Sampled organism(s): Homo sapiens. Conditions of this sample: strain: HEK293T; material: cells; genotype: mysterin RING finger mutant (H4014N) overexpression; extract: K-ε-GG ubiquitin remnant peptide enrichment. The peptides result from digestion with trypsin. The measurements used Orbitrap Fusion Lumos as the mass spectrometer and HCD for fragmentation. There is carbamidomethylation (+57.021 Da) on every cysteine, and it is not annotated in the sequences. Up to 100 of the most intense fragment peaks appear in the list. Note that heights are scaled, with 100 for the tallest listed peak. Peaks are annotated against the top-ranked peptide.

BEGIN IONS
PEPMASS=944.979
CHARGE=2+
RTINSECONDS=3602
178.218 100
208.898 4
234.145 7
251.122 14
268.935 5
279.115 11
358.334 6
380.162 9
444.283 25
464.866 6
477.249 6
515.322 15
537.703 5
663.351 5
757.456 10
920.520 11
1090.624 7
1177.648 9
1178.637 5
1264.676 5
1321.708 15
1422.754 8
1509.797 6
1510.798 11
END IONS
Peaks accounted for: 234.15 -> y2 +SK, 444.28 -> y4 +PL, 515.32 -> y5 +A, 757.46 -> y6 +K[GG], 920.52 -> y7 +Y, 1090.62 -> y9 +GL, 1177.65 -> y10 +S, 1264.68 -> y11 +S, 1321.71 -> y12 +G, 1422.75 -> y13 +T, 1509.80 -> y14 +S, 279.12 -> b2 +MF, 380.16 -> b3 +T, 251.12 -> a2, 1510.80 -> y14 isotope
Potential peptides:
  MFTSTGSSGLYK[GG]APLSK (99%)
Modifications: a diglycine remnant of ubiquitin on K12
Elemental formula: C83H133N21O27S
Matched intensity: 54%
Bonds covered: 12 of 16
From protein: Ubiquitin-associated domain-containing protein 2 (UBAC2, Q8NBM4)
Stretches of unproven order: M1-F2, G9-L10, P14-L15, S16-K17